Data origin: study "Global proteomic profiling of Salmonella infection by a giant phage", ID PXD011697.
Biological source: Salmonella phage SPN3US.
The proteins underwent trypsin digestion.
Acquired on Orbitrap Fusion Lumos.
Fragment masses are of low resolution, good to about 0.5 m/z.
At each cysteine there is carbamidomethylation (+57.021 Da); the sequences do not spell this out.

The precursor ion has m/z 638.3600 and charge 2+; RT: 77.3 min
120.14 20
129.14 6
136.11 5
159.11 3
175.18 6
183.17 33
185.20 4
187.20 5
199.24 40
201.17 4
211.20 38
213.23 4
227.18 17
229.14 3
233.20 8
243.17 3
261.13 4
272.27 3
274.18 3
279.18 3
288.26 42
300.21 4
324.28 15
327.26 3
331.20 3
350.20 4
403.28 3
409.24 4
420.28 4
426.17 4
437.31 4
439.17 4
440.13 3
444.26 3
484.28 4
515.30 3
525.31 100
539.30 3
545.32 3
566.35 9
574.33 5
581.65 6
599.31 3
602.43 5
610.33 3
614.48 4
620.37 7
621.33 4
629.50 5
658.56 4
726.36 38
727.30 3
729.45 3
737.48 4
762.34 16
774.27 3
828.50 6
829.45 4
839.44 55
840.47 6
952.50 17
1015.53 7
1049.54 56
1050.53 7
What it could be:
* ILPLICYDLR, 99%
PTMs: only the fixed ones; Elemental formula: C59H98N14O15S; Calculated mass: 1274.7057 Da; Bonds covered: 8 of 9; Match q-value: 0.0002; Measured neutral mass: 1274.705 Da; Residues whose order the peaks leave open: none
Peak labels: y8²⁺ (525.31), y8 (1049.54), y6 (839.44), y2 (288.26), a2 (199.24), y5 (726.36), b2 (227.18), y7 (952.50), b3 (324.28), y4 (566.35), y8 M+1 (1050.53), y1 (175.18), y6 M+1 (840.47), imm(Y) (136.11), b4 (437.31), y5 M+1 (727.30), y3 (403.28)